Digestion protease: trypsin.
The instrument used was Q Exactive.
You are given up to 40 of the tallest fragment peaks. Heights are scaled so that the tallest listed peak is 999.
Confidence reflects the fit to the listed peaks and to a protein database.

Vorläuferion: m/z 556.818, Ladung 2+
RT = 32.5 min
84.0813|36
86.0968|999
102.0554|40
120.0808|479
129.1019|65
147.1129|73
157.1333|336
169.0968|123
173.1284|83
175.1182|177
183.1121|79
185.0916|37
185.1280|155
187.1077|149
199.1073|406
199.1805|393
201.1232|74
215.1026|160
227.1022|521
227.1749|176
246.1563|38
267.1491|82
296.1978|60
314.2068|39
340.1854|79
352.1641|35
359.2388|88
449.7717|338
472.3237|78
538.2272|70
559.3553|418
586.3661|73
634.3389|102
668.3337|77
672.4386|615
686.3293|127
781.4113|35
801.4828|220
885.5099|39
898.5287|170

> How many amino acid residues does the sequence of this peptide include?
Number of residues: 10.

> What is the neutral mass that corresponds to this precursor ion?
1111.621 Da, calculated as (m/z − 1.00728) × 2.

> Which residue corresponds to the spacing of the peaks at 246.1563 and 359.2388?
It works out to 113.0825, which fits leucine or isoleucine (L/I) (residue mass 113.0841).

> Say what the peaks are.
{"86.0968": "immonium L/I", "102.0554": "immonium E", "157.1333": "internal-IA-CO", "173.1284": "internal-LS-CO", "175.1182": "y1", "183.1121": "internal-LS-H2O", "185.1280": "internal-IA", "187.1077": "a2", "199.1073": "internal-PE-CO", "199.1805": "internal-II-CO", "201.1232": "internal-LS", "215.1026": "b2", "227.1022": "internal-PE", "227.1749": "internal-II", "246.1563": "y2", "296.1978": "internal-LSI-H2O", "314.2068": "internal-LSI", "340.1854": "internal-PEL", "359.2388": "y3", "449.7717": "y8++", "472.3237": "y4", "559.3553": "y5", "672.4386": "y6", "801.4828": "y7", "898.5287": "y8"}

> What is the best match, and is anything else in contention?
#1 VDPELSIIAR	0.99